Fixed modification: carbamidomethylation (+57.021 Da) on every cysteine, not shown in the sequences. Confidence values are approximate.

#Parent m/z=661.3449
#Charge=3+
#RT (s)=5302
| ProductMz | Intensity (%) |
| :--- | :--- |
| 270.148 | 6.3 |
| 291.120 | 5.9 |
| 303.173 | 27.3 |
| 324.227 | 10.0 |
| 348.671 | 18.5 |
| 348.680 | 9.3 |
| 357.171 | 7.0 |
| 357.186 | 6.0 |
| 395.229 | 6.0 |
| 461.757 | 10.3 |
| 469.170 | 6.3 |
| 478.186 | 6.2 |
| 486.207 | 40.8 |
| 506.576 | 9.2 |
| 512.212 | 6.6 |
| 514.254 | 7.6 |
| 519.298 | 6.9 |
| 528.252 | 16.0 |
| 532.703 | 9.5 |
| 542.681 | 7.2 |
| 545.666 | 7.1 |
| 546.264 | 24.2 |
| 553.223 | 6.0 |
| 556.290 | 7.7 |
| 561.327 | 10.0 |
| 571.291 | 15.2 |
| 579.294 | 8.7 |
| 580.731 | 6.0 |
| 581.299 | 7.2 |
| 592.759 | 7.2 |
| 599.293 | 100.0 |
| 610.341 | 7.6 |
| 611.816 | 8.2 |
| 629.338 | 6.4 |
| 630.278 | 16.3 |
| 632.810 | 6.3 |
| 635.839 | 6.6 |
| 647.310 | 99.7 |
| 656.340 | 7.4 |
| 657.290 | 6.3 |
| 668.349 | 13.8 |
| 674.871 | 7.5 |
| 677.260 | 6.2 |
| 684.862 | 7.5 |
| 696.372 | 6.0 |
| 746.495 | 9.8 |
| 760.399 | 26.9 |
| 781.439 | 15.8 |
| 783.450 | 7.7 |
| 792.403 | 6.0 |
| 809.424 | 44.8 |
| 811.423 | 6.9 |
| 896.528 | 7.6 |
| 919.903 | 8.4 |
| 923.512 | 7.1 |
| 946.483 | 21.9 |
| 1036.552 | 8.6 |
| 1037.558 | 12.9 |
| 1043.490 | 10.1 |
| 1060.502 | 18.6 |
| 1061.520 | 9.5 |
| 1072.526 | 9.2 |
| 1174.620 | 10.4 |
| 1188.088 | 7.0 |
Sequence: HNYALPIINWLTQDQR
Reliability: 0.99
Mods: none
Error: -2.1 ppm
Explained intensity: 60%
Backbone bonds with an ion: 10 of 15
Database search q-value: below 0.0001
Measured neutral mass: 1981.013 Da
Stretches of unproven order: H1-A4, Q13-D14, Q15-R16
Fragment matches:
599.293 → b5
647.310 → y5
809.424 → b7
486.207 → b4
303.173 → y2
760.399 → y6
546.264 → y4
946.483 → y7
1060.502 → y8
630.278 → y5-NH3
528.252 → y4-H2O
571.291 → a5
668.349 → b11++
461.757 → b8++
1043.490 → y8-NH3
324.227 → internal-LPI
348.680 → b6++
1036.552 → b9
611.816 → b10++
792.403 → b7-NH3

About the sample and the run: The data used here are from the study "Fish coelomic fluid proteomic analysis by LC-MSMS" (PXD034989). The proteins were cleaved with trypsin. Spectra from timsTOF Pro.